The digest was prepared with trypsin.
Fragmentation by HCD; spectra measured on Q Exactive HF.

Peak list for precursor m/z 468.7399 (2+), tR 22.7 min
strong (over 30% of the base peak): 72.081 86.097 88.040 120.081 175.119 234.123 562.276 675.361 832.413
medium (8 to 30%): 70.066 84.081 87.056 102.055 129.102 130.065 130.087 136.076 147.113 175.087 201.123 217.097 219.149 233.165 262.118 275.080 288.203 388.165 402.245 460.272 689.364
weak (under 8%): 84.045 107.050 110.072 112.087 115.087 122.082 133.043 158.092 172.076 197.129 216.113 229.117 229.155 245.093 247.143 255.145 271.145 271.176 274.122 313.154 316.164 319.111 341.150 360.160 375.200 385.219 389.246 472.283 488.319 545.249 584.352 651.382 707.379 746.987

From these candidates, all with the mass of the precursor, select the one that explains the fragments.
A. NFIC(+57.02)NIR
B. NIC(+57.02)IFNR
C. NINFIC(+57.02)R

A, that is, NFIC(+57.02)NIR. Count the b and y ions that match: 7 for A, 2 for B and 1 for C.

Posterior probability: 99%
Fragment annotation:
* 175.119 = y1 +R
* 288.203 = y2 +I
* 402.245 = y3 +N
* 562.276 = y4 +C(+57.02)
* 675.361 = y5 +I
* 262.118 = b2 +NF
* 375.200 = b3 +I
* 158.092 = y1-NH3
* 271.176 = y2-NH3
* 385.219 = y3-NH3
* 545.249 = y4-NH3
* 245.093 = b2-NH3
* 87.056 = a1
* 234.123 = a2
* 274.122 = internal-IC(+57.02)
* 275.080 = internal-C(+57.02)N
* 388.165 = internal-IC(+57.02)N
* 86.097 = immonium L/I
* 112.087 = immonium R-NH3
* 120.081 = immonium F
* 133.043 = immonium C(cam)